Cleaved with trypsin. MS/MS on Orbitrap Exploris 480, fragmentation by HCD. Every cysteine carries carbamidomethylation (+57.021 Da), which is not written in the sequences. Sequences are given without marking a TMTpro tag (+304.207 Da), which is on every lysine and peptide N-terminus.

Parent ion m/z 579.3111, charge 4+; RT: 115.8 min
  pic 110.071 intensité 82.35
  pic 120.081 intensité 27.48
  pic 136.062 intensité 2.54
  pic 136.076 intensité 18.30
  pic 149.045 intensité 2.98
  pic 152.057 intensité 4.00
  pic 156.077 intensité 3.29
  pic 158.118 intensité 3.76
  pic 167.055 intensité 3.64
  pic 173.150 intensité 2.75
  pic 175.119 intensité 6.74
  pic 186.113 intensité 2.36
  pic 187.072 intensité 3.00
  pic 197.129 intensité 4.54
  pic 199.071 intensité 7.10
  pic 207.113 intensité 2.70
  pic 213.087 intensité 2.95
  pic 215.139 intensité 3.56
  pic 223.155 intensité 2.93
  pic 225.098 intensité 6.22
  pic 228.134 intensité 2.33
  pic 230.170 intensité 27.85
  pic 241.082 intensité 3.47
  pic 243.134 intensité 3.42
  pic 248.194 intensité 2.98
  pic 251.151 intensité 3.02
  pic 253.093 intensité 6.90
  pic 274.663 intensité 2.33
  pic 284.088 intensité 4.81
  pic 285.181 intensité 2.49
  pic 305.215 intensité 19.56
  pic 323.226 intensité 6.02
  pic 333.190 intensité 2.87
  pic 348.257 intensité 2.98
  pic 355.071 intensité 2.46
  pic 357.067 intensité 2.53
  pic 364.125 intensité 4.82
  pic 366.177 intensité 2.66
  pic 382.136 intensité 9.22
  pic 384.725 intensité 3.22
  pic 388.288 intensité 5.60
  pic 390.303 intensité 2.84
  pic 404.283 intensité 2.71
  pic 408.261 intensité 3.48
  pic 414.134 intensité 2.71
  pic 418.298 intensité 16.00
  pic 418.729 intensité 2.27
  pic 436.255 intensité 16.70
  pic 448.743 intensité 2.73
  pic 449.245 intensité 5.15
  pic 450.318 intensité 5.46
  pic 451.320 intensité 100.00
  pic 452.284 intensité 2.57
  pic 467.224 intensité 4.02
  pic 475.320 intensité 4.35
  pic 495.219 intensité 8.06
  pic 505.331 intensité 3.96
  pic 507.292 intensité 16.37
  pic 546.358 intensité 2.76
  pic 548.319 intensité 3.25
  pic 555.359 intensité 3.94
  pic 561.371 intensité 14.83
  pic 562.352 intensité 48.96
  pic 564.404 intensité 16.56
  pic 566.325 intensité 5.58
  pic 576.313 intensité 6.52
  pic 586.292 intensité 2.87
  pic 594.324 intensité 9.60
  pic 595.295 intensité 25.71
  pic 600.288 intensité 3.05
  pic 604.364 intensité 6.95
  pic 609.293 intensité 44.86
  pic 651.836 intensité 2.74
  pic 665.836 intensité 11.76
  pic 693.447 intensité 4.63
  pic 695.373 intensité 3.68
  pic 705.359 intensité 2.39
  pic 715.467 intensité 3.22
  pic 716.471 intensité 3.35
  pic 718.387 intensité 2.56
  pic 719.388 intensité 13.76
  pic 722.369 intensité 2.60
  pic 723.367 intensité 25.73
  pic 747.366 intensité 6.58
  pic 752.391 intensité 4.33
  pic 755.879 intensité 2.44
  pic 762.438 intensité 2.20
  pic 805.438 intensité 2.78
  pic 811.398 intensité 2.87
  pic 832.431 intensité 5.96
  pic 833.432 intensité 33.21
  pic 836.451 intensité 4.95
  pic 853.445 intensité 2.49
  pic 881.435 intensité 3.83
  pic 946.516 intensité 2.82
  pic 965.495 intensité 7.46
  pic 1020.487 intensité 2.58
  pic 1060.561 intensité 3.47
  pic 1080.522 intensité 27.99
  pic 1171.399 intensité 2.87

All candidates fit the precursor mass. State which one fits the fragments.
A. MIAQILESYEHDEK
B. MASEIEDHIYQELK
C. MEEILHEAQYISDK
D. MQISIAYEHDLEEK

B = MASEIEDHIYQELK.

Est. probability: 99%
Ion assignments:
| m/z | ion |
|---|---|
| 110.071 | immonium H |
| 136.076 | immonium Y |
| 215.139 | int(EI-CO) |
| 223.155 | int(HI-CO) |
| 225.098 | int(DH-CO) |
| 243.134 | int(EI) |
| 251.151 | int(HI) |
| 253.093 | int(DH) |
| 305.215 | intact tag |
| 364.125 | int(EDH-H2O) |
| 366.177 | int(DHI) |
| 382.136 | int(EDH) |
| 408.261 | a1 |
| 436.255 | b1 |
| 451.320 | y1 |
| 495.219 | int(IEDH) |
| 507.292 | b2 |
| 564.404 | y2 |
| 566.325 | a3 |
| 576.313 | b3-H2O |
| 594.324 | b3 |
| 600.288 | b8-H2O++ |
| 609.293 | b8++ |
| 665.836 | b9++ |
| 693.447 | y3 |
| 695.373 | a4 |
| 705.359 | b4-H2O |
| 723.367 | b4 |
| 747.366 | b10++ |
| 811.398 | b11++ |
| 836.451 | b5 |
| 965.495 | b6 |
| 1080.522 | b7 |